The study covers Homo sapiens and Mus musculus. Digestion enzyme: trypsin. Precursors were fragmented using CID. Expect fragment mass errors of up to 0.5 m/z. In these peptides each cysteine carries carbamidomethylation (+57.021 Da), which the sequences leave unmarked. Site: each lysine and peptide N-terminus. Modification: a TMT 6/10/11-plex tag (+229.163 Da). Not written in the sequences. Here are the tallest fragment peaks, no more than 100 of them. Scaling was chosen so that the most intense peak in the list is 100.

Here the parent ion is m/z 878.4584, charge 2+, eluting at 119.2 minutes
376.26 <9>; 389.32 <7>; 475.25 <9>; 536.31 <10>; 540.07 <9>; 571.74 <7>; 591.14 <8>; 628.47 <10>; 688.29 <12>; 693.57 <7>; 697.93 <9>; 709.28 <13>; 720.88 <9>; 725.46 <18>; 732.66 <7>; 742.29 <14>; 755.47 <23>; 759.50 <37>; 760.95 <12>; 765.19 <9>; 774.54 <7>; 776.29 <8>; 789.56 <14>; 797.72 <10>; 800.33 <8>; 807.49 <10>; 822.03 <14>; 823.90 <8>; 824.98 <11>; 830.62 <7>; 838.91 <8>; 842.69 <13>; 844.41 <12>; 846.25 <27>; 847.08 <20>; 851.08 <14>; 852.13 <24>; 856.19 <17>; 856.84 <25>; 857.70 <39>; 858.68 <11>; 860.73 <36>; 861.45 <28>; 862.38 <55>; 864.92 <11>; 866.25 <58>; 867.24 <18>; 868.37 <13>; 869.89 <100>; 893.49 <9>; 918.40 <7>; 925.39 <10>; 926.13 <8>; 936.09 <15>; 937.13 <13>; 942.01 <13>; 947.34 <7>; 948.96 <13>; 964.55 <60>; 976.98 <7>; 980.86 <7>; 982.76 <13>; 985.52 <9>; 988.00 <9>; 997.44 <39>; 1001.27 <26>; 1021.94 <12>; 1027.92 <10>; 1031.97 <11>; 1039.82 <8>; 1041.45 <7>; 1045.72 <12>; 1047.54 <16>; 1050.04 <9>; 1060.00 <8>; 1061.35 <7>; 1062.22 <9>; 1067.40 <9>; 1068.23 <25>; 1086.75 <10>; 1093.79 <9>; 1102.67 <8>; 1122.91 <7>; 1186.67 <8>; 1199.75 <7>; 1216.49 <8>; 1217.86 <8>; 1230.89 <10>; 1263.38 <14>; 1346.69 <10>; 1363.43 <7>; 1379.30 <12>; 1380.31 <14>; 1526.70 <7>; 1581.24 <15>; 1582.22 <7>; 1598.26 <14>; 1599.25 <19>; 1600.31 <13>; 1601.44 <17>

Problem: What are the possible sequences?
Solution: FYNTIEAPLSSER
Chance of being right: 0.99

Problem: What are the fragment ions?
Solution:
y5 591.14
y6 688.29
y7 759.50
y9 1001.27
y10 1102.67
y11 1216.49
b2 540.07
b4 755.47
b6 997.44
y7-NH3 742.29

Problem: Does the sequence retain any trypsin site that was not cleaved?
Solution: There are none.

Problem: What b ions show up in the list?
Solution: b2, b4 and b6.

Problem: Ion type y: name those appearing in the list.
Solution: y5, y6, y7, y9, y10 and y11.